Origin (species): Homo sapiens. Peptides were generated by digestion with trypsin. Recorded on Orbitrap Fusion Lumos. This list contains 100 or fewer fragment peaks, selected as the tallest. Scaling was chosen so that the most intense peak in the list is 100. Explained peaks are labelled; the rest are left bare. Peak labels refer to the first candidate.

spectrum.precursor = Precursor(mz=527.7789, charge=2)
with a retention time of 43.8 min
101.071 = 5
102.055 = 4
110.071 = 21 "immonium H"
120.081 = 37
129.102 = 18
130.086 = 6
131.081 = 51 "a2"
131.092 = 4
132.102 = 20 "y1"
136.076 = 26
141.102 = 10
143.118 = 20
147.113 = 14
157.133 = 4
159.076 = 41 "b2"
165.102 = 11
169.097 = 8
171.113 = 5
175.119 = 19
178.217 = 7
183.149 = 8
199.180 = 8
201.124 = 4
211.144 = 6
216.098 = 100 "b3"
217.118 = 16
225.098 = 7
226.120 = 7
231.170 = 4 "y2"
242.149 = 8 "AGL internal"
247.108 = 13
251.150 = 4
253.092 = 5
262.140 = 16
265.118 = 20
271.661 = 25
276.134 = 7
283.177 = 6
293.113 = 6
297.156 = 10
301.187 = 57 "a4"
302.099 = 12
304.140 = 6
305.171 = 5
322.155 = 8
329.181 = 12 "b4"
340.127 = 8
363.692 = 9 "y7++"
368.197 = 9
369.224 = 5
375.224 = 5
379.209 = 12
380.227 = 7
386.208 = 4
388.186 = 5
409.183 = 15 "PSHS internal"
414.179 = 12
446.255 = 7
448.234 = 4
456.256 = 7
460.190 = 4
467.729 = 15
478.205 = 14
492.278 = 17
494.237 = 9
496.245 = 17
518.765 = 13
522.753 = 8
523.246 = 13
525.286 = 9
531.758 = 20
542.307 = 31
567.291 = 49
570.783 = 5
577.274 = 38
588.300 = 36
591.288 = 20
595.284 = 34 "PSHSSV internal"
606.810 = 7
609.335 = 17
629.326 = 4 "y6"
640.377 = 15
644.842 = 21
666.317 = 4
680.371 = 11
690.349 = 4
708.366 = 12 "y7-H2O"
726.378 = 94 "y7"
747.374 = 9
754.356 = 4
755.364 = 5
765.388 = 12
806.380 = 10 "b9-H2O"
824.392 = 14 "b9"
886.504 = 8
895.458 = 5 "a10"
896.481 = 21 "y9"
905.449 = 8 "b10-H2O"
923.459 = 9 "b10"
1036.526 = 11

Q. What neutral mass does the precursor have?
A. Mass (neutral) 1053.543 Da, computed as (m/z − 1.00728) × 2.

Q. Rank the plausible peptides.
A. SAGLPSHSSVI
Confidence: secure
Alternative assignments: none

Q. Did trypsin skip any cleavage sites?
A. Count: 0.

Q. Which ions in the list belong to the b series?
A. b2, b3, b4, b9 and b10.

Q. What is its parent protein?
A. Alpha-ketoglutarate dehydrogenase component 4 (KGD4, P82909), residues 42 to 52.